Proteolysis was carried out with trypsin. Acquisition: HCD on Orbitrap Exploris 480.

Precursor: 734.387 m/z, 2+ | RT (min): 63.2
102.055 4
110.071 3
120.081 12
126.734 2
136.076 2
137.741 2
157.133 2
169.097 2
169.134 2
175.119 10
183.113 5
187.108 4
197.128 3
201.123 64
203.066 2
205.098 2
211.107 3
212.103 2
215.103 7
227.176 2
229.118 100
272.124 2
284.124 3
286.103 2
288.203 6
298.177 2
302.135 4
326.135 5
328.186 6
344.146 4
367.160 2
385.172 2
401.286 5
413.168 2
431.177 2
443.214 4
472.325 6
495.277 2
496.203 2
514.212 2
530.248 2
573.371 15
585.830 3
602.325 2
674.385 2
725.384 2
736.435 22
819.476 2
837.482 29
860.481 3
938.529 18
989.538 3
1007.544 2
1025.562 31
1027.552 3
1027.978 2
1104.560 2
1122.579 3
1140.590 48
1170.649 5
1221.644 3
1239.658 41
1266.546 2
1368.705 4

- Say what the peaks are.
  {"y1 +R": 175.119, "y2 +L": 288.203, "y3 +L": 401.286, "y4 +A": 472.325, "y5 +T": 573.371, "y6 +Y": 736.435, "y7 +T": 837.482, "y8 +T": 938.529, "y9 +S": 1025.562, "y10 +N(deam)": 1140.590, "y11 +V": 1239.658, "y12 +E": 1368.705, "b2 +VE": 229.118, "b3 +V": 328.186, "b4 +N(deam)": 443.214, "b5 +S": 530.248, "y7-18": 819.476, "y9-18": 1007.544, "y10-18": 1122.579, "y11-18": 1221.644, "b2-18": 211.107, "a2": 201.123, "p-18^2": 725.384, "int(VN(deam)-28)": 187.108, "int(N(deam)S)": 203.066, "int(VN(deam))": 215.103, "int(LL)": 227.176, "int(VN(deam)S-18)": 284.124, "int(VN(deam)S)": 302.135, "int(EVN(deam)-18)": 326.135, "int(EVN(deam))": 344.146, "int(EVN(deam)S)": 431.177, "immonium E": 102.055, "immonium Y": 136.076}

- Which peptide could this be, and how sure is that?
  VEVN(deam)STTYTALLR
Est. probability: 99%

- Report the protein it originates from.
  Membrane protein involved in aromatic hydrocarbon degradation (Pden_0590, A1AZK8), residues 112 to 124.

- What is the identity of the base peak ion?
  The annotation at m/z 229.118 is b2, which stands for the first 2 residues (VE), charge 1+.

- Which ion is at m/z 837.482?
  m/z 837.482, ion y7, the last 7 residues (TYTALLR), charge 1+.